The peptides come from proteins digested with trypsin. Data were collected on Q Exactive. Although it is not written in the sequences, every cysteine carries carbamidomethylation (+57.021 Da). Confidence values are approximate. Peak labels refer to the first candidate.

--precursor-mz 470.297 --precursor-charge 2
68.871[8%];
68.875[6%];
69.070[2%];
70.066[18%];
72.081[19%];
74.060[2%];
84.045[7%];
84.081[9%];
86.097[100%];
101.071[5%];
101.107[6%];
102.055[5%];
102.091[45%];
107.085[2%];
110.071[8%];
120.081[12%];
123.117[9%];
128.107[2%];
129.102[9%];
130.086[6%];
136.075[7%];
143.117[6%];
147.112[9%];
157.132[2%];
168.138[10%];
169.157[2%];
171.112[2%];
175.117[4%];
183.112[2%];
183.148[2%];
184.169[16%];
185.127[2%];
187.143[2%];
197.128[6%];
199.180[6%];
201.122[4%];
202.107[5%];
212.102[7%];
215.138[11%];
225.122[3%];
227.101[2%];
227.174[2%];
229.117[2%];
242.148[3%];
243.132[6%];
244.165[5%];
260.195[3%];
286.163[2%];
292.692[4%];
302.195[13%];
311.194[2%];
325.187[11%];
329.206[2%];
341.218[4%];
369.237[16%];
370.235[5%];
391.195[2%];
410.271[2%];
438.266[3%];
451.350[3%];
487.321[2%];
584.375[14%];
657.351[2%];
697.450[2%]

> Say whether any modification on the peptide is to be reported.
The answer is no.

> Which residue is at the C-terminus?
K (lysine).

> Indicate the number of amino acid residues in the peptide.
Its length is 8 residues.

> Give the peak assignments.
147.112 -> y1 +K, 260.195 -> y2 +L, 487.321 -> y4 +NL, 244.165 -> y4++, 584.375 -> y5 +P, 292.692 -> y5++, 697.450 -> y6 +I, 243.132 -> b2 +EL, 129.102 -> y1-H2O, 130.086 -> y1-NH3, 225.122 -> b2-H2O, 102.055 -> a1, 215.138 -> a2, 325.187 -> int. IPN, 341.218 -> int. NLL, 438.266 -> int. LIPN, 70.066 -> immonium P, 84.045 -> immonium E-H2O, 84.081 -> immonium K-NH3, 86.097 -> immonium L/I, 101.107 -> immonium K

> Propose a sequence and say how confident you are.
ELIPNLLK, 0.98

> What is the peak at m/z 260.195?
That's y2 at m/z 260.195, in other words the last 2 residues (LK), charge 1+.